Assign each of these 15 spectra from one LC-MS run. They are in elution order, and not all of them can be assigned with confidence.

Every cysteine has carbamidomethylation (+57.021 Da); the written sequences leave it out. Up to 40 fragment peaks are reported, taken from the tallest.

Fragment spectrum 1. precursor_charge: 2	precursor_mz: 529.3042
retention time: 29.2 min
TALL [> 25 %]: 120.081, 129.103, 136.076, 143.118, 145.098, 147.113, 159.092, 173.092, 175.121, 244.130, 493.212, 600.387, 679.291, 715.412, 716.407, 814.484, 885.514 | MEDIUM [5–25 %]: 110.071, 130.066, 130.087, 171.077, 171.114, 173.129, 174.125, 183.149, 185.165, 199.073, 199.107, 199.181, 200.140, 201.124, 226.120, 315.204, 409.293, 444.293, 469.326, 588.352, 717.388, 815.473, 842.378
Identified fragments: 175.121 (y1), 444.293 (y4), 600.387 (y6), 715.412 (y7), 814.484 (y8), 885.514 (y9), 173.092 (b2), 244.130 (b3), 226.120 (b3-H2O), 145.098 (a2)
Proposed peptide: TAAVN[+0.9840]GVLVGR
Certainty: 99%
Share of listed intensity explained: 39%

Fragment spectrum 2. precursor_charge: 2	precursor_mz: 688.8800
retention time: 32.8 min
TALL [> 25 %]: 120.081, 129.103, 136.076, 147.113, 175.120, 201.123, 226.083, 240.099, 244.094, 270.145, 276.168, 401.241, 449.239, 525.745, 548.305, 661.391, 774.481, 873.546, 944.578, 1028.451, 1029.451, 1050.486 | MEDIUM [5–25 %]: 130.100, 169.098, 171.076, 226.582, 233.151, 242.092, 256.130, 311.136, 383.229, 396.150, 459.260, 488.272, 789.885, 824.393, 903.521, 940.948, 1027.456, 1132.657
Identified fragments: 147.113 (y1), 449.239 (y4), 548.305 (y5), 661.391 (y6), 774.481 (y7), 873.546 (y8), 944.578 (y9), 1132.657 (y11), 244.094 (b2), 129.103 (y1-H2O), 226.083 (b2-H2O)
Proposed peptide: ENSTAVLLVSSQK picked at isotope +1
Certainty: 99%
Share of listed intensity explained: 33%

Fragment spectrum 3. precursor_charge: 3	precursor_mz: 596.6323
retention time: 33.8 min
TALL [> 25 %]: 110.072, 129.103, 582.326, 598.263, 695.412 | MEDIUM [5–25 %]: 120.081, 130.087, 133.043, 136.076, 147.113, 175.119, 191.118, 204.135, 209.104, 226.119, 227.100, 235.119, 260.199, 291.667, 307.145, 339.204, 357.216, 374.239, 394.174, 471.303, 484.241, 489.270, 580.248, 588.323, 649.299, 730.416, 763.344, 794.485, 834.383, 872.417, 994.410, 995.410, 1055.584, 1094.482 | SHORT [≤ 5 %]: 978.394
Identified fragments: 147.113 (y1), 204.135 (y2), 374.239 (y4), 489.270 (y5), 649.299 (y6), 763.344 (y7), 834.383 (y8), 994.410 (y9), 357.216 (b3), 582.326 (b5), 291.667 (b5++), 695.412 (b6), 794.485 (b7), 129.103 (y1-H2O), 130.087 (y1-NH3), 226.119 (b2-H2O), 227.100 (b2-NH3), 339.204 (b3-H2O), 133.043 (Imm-C(cam))
Proposed peptide: KDLPQIVCANCN[+0.9840]GLGK
Certainty: 98%
Share of listed intensity explained: 48%

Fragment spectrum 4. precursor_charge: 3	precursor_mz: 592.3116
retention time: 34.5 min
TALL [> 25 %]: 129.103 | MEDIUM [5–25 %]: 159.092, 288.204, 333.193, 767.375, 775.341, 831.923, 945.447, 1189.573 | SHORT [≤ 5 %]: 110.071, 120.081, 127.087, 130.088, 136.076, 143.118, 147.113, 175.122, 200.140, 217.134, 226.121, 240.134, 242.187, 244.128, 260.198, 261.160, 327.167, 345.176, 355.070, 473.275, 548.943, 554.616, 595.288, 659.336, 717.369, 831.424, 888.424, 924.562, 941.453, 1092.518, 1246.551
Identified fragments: 175.122 (y1), 288.204 (y2), 775.341 (y7), 888.424 (y8), 945.447 (y9), 1092.518 (y10), 1189.573 (y11), 595.288 (y11++), 659.336 (y12++), 767.375 (y14++), 831.424 (y15++), 554.616 (y15+++), 242.187 (b2), 327.167 (int. KTD-H2O), 345.176 (int. KTD), 473.275 (int. KTDK), 120.081 (Imm-F), 831.923 (y15++ isotope)
Proposed peptide: IKTDKPFGIN[-17.0265]GSMDLR
Certainty: 70%

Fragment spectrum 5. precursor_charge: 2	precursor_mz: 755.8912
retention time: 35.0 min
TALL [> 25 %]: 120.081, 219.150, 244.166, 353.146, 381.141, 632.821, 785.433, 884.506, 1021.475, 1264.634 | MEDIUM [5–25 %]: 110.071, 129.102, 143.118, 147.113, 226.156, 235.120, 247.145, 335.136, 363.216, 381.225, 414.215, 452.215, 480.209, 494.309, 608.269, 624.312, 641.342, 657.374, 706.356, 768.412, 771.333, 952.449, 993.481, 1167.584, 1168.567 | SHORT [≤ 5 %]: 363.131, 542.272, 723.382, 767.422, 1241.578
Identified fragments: 147.113 (y1), 244.166 (y2), 381.225 (y3), 494.309 (y4), 657.374 (y5), 785.433 (y6), 884.506 (y7), 1167.584 (y10), 1264.634 (y11), 632.821 (y11++), 706.356 (y12++), 247.145 (b2), 129.102 (y1-H2O), 226.156 (y2-H2O), 363.216 (y3-H2O), 768.412 (y6-NH3), 624.312 (y11-NH3++), 219.150 (a2), 235.120 (int. HP), 381.141 (int. PN[-17.0265]GE), 414.215 (int. YLH), 480.209 (int. PN[-17.0265]GEV), 542.272 (int. QYLH), 608.269 (int. PN[-17.0265]GEVQ), 110.071 (Imm-H), 120.081 (Imm-F)
Proposed peptide: VFPN[-17.0265]GEVQYLHPK
Certainty: 70%

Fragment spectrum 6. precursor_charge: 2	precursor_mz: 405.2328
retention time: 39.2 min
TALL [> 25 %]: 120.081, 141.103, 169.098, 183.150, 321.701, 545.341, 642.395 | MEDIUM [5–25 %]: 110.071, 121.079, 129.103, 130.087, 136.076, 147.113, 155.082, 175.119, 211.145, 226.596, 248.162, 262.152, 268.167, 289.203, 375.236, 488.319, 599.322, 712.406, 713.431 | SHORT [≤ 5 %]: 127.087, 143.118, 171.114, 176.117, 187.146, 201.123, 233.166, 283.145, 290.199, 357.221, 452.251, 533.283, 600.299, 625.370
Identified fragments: 147.113 (y1), 248.162 (y2), 452.251 (y4), 599.322 (y5), 712.406 (y6), 211.145 (b2), 129.103 (y1-H2O), 130.087 (y1-NH3), 183.150 (a2), 120.081 (Imm-F)
Proposed peptide: PLFGFTK
Certainty: 80%

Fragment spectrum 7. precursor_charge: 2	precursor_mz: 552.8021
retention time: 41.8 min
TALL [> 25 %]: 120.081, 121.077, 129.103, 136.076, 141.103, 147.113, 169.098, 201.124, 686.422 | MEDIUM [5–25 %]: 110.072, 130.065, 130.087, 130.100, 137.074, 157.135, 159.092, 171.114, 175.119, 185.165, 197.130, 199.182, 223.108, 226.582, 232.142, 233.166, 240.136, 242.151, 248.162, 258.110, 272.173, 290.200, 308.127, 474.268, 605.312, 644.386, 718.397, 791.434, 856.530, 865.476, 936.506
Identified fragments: 147.113 (y1), 248.162 (y2), 605.312 (y5), 718.397 (y6), 865.476 (y7), 936.506 (y8), 169.098 (b2), 240.136 (b3), 129.103 (y1-H2O), 130.087 (y1-NH3), 141.103 (a2), 120.081 (Imm-F)
Proposed peptide: APAFIELDTK
Certainty: 99%
Share of listed intensity explained: 44%
Protein: ATP synthase subunit beta, chloroplastic (atpB, P19366)

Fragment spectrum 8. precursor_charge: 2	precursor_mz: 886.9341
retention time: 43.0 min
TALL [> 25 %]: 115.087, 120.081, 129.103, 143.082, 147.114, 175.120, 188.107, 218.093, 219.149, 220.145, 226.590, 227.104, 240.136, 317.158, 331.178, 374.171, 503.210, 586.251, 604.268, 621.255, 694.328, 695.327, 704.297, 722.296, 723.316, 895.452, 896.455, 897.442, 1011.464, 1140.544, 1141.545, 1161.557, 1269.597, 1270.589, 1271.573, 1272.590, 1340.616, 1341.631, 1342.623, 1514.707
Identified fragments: 175.120 (y1), 1011.464 (y8), 1272.590 (y10), 1514.707 (y12), 694.328 (y5-NH3), 240.136 (b2-H2O), 120.081 (Imm-F), 695.327 (y5-NH3 isotope)
Proposed peptide: EKLENFGNELYEMR picked at isotope +1
Certainty: 60%

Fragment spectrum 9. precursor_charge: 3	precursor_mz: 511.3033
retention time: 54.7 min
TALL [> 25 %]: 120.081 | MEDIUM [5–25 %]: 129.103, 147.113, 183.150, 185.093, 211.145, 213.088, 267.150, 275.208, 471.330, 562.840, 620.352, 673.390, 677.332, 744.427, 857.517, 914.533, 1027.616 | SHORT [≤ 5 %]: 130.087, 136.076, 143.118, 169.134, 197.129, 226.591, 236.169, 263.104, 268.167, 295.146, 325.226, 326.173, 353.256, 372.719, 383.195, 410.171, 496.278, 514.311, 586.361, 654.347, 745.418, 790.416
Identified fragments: 147.113 (y1), 744.427 (y6), 372.719 (y6++), 857.517 (y7), 914.533 (y8), 1027.616 (y9), 514.311 (y9++), 129.103 (y1-H2O), 130.087 (y1-NH3), 136.076 (Imm-Y)
Proposed peptide: YLLDLGLNLEQIK
Certainty: 85%
Share of listed intensity explained: 23%

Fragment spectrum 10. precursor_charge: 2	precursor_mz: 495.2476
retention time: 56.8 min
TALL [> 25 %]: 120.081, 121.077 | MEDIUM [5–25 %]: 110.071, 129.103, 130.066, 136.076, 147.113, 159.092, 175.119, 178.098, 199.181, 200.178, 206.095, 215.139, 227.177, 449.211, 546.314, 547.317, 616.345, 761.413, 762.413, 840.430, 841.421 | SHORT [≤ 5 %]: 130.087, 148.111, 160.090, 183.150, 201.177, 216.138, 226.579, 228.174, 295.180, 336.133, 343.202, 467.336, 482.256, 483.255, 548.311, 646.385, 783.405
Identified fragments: 147.113 (y1), 841.421 (y7), 129.103 (y1-H2O), 130.087 (y1-NH3), 449.211 (y4-NH3), 120.081 (Imm-F)
Proposed peptide: FDLFSMTK picked at isotope +1
Certainty: 30%

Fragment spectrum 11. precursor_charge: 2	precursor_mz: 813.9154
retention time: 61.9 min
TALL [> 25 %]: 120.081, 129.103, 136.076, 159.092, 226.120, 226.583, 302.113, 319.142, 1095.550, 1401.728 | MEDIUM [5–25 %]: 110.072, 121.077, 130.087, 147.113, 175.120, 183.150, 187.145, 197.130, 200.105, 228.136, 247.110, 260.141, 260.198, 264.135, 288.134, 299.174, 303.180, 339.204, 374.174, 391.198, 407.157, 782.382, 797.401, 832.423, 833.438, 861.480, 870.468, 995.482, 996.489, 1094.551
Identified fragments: 319.142 (y2), 832.423 (b7), 995.482 (b8), 1094.551 (b9), 302.113 (y2-NH3), 299.174 (int. AQV), 120.081 (Imm-F), 136.076 (Imm-Y), 159.092 (Imm-W)
Proposed peptide: KAQVEEFYVITWN
Certainty: 80%

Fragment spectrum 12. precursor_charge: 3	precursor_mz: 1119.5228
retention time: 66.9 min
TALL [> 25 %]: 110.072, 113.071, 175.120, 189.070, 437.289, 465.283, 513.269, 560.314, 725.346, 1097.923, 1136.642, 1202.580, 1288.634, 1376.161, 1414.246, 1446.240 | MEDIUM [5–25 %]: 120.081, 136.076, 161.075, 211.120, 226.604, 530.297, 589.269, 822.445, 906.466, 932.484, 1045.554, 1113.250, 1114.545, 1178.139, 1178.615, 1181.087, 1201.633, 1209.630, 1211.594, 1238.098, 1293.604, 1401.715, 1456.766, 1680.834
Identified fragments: 175.120 (y1), 560.314 (y5), 822.445 (y7), 1114.545 (y9), 1288.634 (y11), 1401.715 (y12), 1211.594 (y22++), 189.070 (b2), 589.269 (b6), 1202.580 (y22-H2O++), 1238.098 (y23-H2O++), 1376.161 (y25-NH3++), 161.075 (a2), 110.072 (Imm-H), 120.081 (Imm-F), 136.076 (Imm-Y)
Proposed peptide: GMVDSVFQAP[+15.9949]M[+15.9949]GTGTHHAVLSSYEYVSQGLR
Certainty: 15%
Alternative assignments: GMVDSVFQAPM[+15.9949]GTGTH[+15.9949]HAVLSSYEYVSQGLR, 10%; GMVDSVFQAPM[+15.9949]GTGTHH[+15.9949]AVLSSYEYVSQGLR, 10%

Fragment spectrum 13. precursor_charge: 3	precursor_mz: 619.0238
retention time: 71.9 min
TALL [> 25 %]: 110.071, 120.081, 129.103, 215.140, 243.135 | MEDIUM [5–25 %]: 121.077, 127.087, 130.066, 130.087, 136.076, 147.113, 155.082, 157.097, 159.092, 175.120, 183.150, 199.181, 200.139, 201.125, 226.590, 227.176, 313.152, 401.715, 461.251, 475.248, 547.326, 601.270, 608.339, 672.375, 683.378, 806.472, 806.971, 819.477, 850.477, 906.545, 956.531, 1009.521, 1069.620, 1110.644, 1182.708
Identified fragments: 147.113 (y1), 547.326 (y5), 906.545 (y8), 1110.644 (y10), 157.097 (b2), 608.339 (b7), 401.715 (b9++), 475.248 (b10++), 683.378 (b14++), 130.087 (y1-NH3), 129.103 (a2), 127.087 (int. GP-CO), 155.082 (int. GP), 110.071 (Imm-H), 120.081 (Imm-F)
Proposed peptide: GVE[-18.0106]VGLAHGFFLVGPFVK
Certainty: 35%

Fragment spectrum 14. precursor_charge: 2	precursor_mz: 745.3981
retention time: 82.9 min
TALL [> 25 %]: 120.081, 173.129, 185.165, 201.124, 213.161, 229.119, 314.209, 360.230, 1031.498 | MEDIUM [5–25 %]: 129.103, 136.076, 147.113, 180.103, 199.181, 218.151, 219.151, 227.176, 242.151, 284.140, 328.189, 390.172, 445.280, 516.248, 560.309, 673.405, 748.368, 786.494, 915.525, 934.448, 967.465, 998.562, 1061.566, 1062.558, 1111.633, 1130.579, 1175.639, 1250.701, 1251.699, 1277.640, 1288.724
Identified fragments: 748.368 (y6), 934.448 (y7), 1031.498 (y8), 1130.579 (y9), 1277.640 (y10), 213.161 (b2), 360.230 (b3), 185.165 (a2), 516.248 (int. WVET), 120.081 (Imm-F)
Proposed peptide: VLFVPWVETD[-18.0106]FR
Certainty: 25%
Alternative assignments: VLFVPWVET[-18.0106]DFR, 10%; VLFVPWVE[-18.0106]TDFR, 5%

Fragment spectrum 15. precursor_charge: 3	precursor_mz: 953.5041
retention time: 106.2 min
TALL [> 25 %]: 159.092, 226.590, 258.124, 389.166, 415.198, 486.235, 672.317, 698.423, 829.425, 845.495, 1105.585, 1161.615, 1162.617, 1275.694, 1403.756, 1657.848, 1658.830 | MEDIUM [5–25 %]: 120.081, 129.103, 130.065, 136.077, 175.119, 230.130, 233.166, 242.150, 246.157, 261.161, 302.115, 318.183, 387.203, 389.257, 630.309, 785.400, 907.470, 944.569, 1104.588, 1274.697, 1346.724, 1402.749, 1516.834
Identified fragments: 1657.848 (y14), 829.425 (y14++), 907.470 (y16++), 302.115 (b3), 415.198 (b4), 486.235 (b5), 672.317 (b6), 785.400 (b7), 129.103 (y1-H2O), 387.203 (a4), 242.150 (int. GLA), 318.183 (int. FLG), 120.081 (Imm-F), 136.077 (Imm-Y), 159.092 (Imm-W)
Proposed peptide: FN[-17.0265]GLAWLFLGVPTSSSLLYKEEFEK
Certainty: 40%

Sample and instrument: The sample was sourced from Arabidopsis thaliana. Thylakoid proteins reduced (TCEP), alkylated (iodoacetamide), trypsin in-solution digest, C18 desalting; nano-LC (Ultimate 3000, PepMap C18) on Orbitrap Exploris 240 with a long acetonitrile gradient; 15N metabolic labelling for turnover. Experimental condition: strain: Col-0; genotype: wild type; treatment: 15N metabolic labelling. The protein sample was treated with trypsin for digestion. Instrument used: Orbitrap Exploris 240. Fragmentation used: HCD.